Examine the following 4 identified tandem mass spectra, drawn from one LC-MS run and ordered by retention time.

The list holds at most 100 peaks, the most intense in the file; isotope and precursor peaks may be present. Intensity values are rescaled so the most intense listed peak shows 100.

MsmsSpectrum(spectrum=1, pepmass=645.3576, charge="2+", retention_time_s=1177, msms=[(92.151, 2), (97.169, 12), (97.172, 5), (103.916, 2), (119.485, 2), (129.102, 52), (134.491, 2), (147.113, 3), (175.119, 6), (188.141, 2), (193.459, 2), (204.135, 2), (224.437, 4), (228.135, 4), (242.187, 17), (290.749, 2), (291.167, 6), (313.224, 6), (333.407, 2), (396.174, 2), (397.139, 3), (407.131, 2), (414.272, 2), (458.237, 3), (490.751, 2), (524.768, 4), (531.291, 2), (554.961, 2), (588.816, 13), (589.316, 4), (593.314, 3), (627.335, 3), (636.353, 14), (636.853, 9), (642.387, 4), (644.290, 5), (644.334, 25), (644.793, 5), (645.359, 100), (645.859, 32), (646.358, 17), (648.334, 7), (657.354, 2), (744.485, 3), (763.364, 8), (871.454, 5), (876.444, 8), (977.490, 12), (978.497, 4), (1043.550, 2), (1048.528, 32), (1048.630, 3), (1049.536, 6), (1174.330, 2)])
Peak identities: {"147.113": "y1+", "204.135": "y2+", "291.167": "y3+", "648.334": "y6+", "763.364": "y7+", "876.444": "y8+", "977.490": "y9+", "1048.528": "y10+", "524.768": "y10++", "588.816": "y11++", "242.187": "b2+", "313.224": "b3+", "414.272": "b4+", "642.387": "b6+", "871.454": "b8+", "129.102": "y1-H2O+", "636.353": "prec-H2O++", "645.359": "prec++", "589.316": "y11++ isotope", "636.853": "prec-H2O++ isotope", "645.859": "prec++ isotope", "646.358": "prec++ 2nd isotope", "978.497": "y9+ isotope", "1049.536": "y10+ isotope"}
Peptide candidates:
#1 LKATIDNDKSGK | very high
Modifications: none
Intensity explained: 76%
Residues the ladder does not order: N7-D8

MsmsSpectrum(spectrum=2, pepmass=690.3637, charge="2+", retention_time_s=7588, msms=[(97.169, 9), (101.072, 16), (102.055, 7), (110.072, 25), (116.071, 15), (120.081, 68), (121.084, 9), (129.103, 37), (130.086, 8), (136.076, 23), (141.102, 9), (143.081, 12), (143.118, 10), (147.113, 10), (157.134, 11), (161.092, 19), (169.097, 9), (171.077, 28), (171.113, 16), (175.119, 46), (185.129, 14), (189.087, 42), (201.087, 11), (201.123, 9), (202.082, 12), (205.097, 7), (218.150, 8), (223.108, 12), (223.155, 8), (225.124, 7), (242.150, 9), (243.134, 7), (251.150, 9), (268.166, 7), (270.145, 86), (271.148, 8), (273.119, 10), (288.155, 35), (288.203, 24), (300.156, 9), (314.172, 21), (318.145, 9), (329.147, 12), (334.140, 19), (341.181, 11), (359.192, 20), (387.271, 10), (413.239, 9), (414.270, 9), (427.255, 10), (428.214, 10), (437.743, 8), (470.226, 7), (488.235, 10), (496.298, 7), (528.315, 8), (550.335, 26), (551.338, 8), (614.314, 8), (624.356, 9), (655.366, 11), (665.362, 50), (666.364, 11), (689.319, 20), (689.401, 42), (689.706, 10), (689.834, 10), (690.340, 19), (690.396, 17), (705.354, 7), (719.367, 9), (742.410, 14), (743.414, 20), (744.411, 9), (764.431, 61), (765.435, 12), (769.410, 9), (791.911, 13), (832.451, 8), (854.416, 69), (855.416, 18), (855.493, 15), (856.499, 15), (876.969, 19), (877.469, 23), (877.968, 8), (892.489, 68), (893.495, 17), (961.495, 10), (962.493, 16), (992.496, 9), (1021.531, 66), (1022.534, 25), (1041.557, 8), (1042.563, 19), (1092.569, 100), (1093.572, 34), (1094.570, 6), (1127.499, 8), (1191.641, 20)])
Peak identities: {"175.119": "y1+", "288.203": "y2+", "387.271": "y3+", "550.335": "y4+", "665.362": "y5+", "764.431": "y6+", "892.489": "y7+", "1021.531": "y8+", "1092.569": "y9+", "1191.641": "y10+", "189.087": "b2+", "288.155": "b3+", "359.192": "b4+", "488.235": "b5+", "437.743": "y7-H2O++", "171.077": "b2-H2O+", "270.145": "b3-H2O+", "341.181": "b4-H2O+", "470.226": "b5-H2O+", "161.092": "a2+", "143.118": "VA-CO internal", "171.113": "VA internal", "201.087": "AE internal", "201.123": "TV internal", "300.156": "VAE internal", "329.147": "AEQ internal", "428.214": "VAEQ internal", "101.072": "immonium Q", "102.055": "immonium E", "136.076": "immonium Y", "271.148": "b3-H2O+ isotope", "551.338": "y4+ isotope", "666.364": "y5+ isotope", "765.435": "y6+ isotope", "893.495": "y7+ isotope", "1022.534": "y8+ isotope", "1093.572": "y9+ isotope", "1094.570": "y9+ 2nd isotope"}
Peptide candidates:
#1 STVAEQVDYVIR | very high
Modifications: none
Intensity explained: 52%
Protein: Serine/threonine-protein kinase Smg1 (nonC, Q70PP2)
Residues the ladder does not order: S1-T2

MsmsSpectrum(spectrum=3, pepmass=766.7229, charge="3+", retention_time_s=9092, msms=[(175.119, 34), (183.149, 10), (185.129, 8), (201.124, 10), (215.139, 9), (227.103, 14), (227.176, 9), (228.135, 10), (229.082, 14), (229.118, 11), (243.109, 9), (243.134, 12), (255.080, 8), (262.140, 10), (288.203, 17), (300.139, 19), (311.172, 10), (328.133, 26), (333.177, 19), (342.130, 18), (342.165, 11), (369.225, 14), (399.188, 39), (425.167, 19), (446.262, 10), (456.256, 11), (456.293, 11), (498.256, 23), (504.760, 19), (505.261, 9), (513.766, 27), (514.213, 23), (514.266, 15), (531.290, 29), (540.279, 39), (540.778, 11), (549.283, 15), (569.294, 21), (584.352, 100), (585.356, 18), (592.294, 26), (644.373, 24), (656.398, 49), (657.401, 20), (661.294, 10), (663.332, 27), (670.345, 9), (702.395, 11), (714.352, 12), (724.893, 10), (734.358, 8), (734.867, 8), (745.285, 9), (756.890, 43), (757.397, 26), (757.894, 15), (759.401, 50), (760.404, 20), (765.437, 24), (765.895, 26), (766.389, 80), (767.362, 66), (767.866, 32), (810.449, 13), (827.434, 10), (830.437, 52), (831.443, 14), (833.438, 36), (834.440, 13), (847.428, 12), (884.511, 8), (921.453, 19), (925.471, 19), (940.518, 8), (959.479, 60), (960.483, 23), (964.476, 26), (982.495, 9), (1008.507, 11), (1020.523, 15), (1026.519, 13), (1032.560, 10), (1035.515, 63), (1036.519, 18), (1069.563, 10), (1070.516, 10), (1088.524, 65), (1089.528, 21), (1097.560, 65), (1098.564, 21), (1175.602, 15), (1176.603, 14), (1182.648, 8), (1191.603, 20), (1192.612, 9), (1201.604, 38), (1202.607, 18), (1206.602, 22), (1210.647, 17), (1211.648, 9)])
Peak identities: {"175.119": "y1+", "288.203": "y2+", "531.290": "y4+", "644.373": "y5+", "759.401": "y6+", "830.437": "y7+", "959.479": "y8+", "1088.524": "y9+", "1201.604": "y10+", "456.293": "b4+", "584.352": "b5+", "810.449": "b7+", "925.471": "b8+", "1026.519": "b9+", "513.766": "b9++", "1097.560": "b10+", "549.283": "b10++", "1210.647": "b11+", "670.345": "b12++", "734.867": "b13++", "1070.516": "y9-H2O+", "1008.507": "b9-H2O+", "504.760": "b9-H2O++", "540.279": "b10-H2O++", "1069.563": "a10+", "1182.648": "a11+", "185.129": "AL internal", "201.124": "IS internal", "215.139": "LE-CO internal", "227.103": "PE internal", "228.135": "VQ internal", "229.118": "DL internal", "243.134": "LE internal", "342.130": "PED internal", "514.213": "PEDTA internal", "505.261": "b9-H2O++ isotope", "514.266": "b9++ isotope", "540.778": "b10-H2O++ isotope", "585.356": "b5+ isotope", "760.404": "y6+ isotope", "831.443": "y7+ isotope", "960.483": "y8+ isotope", "1089.528": "y9+ isotope", "1098.564": "b10+ isotope", "1202.607": "y10+ isotope", "1211.648": "b11+ isotope"}
Peptide candidates:
#1 RISVQPEDTALEEADLNELR | very high
Modifications: none
Intensity explained: 49%
Residues the ladder does not order: R1-V4, P6-E7, N17-E18

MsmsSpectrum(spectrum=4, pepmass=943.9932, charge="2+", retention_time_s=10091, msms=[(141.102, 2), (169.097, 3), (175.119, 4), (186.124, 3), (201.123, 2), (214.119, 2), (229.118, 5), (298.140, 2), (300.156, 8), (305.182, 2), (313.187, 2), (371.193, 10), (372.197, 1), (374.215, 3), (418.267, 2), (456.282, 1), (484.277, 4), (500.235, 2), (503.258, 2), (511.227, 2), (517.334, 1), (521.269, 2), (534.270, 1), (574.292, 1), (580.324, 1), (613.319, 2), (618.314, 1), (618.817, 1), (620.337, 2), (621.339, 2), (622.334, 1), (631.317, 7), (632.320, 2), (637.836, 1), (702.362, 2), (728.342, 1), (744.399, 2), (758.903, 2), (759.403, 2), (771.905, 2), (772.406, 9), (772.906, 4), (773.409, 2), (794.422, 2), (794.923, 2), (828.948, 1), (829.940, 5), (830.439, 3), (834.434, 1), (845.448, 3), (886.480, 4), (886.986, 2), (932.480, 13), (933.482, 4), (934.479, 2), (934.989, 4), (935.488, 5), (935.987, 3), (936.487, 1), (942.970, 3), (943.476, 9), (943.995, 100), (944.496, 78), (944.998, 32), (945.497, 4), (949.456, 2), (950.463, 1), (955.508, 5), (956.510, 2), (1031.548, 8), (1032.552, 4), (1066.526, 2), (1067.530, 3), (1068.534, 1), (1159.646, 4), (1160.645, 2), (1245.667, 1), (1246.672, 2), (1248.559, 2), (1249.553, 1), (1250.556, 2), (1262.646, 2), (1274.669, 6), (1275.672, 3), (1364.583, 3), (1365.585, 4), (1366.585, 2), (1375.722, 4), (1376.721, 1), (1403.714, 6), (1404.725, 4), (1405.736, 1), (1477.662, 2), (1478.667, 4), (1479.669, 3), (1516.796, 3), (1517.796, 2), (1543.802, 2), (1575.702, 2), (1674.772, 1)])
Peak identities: {"175.119": "y1+", "374.215": "y3+", "503.258": "y4+", "574.292": "y5+", "631.317": "y6+", "744.399": "y7+", "845.448": "y8+", "932.480": "y9+", "1031.548": "y10+", "1159.646": "y11+", "580.324": "y11++", "1274.669": "y12+", "637.836": "y12++", "1403.714": "y13+", "702.362": "y13++", "1516.796": "y14+", "758.903": "y14++", "794.422": "y15++", "829.940": "y16++", "886.480": "y17++", "229.118": "b2+", "300.156": "b3+", "371.193": "b4+", "484.277": "b5+", "613.319": "b6+", "728.342": "b7+", "955.508": "b9+", "201.123": "a2+", "456.282": "a5+", "934.989": "prec-H2O++", "935.488": "prec-NH3++", "943.995": "prec++", "372.197": "b4+ isotope", "632.320": "y6+ isotope", "759.403": "y14++ isotope", "794.923": "y15++ isotope", "830.439": "y16++ isotope", "886.986": "y17++ isotope", "933.482": "y9+ isotope", "934.479": "y9+ 2nd isotope", "935.987": "prec-NH3++ isotope", "936.487": "prec-NH3++ 2nd isotope", "944.496": "prec++ isotope", "944.998": "prec++ 2nd isotope", "945.497": "prec++ 3rd isotope", "956.510": "b9+ isotope", "1032.552": "y10+ isotope", "1160.645": "y11+ isotope", "1275.672": "y12+ isotope", "1404.725": "y13+ isotope", "1405.736": "y13+ 2nd isotope", "1517.796": "y14+ isotope"}
Peptide candidates:
#1 DLAALEDKVSTLGAEAQR | very high
Modifications: none
Intensity explained: 77%
Protein: Spectrin alpha chain (alpha-Spec, P13395)
Residues the ladder does not order: A16-Q17
Another precursor seems to contribute: IDLPAEGDTNEVIVITGK (2+), giving y3+ 305.182, y4+ 418.267, y5+ 517.334, y12+ 1245.667

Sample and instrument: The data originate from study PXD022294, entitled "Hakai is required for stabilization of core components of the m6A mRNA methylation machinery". Species sampled: Drosophila melanogaster. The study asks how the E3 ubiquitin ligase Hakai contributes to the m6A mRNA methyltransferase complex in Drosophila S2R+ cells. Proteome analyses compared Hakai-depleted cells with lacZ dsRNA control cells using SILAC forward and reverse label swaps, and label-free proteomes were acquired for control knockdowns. Recorded for this sample: strain: S2R+; material: cells; genotype: control knockdown (lacZ dsRNA). Protease used: trypsin. Precursors were fragmented using HCD; instrument: Q Exactive Plus.